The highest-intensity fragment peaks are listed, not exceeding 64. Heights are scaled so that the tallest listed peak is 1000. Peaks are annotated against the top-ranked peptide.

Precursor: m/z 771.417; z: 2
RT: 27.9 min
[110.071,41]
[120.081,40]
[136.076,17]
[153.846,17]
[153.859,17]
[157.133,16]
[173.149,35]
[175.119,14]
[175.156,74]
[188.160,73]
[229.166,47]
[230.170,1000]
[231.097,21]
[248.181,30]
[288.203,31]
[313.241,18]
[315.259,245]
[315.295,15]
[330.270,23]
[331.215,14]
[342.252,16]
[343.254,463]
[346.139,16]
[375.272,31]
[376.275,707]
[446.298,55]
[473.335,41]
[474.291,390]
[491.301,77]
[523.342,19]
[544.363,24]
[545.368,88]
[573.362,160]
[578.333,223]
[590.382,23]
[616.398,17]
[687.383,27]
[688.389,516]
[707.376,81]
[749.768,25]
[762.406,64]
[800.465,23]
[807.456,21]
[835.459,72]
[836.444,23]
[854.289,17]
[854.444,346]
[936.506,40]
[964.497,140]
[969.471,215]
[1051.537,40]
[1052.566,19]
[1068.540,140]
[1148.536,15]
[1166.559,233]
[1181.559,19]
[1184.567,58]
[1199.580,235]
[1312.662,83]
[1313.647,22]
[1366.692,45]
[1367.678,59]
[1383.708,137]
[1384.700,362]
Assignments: 376.275 y1, 491.301 y2, 578.333 y3, 707.376 y4, 854.444 y5, 969.471 y6, 1068.540 y7, 1199.580 y8, 343.254 b1, 474.291 b2, 573.362 b3, 688.389 b4, 835.459 b5, 964.497 b6, 1051.537 b7, 1166.559 b8, 1181.559 y8-H2O, 315.259 a1, 446.298 a2, 545.368 a3, 936.506 a6, 762.406 prec-H2O++, 120.081 immonium F, 230.170 cleaved tag
Candidate: [TMT6plex]-LMVDFESDK[TMT6plex] (secure)
Molecular formula: C63[13C]8H114N12[15N]2O21S; Theoretical neutral mass: 1540.8213 Da; Explained intensity: 77%; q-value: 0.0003; Precursor neutral mass: 1540.819 Da; Order not shown by the fragments: none

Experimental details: Material from Gallus gallus was analysed. Sample conditions: strain: specific-pathogen-free chicken; material: bursa of Fabricius; fraction: 8. Proteins were proteolysed with trypsin. Precursors were fragmented using HCD; instrument: Q Exactive Plus.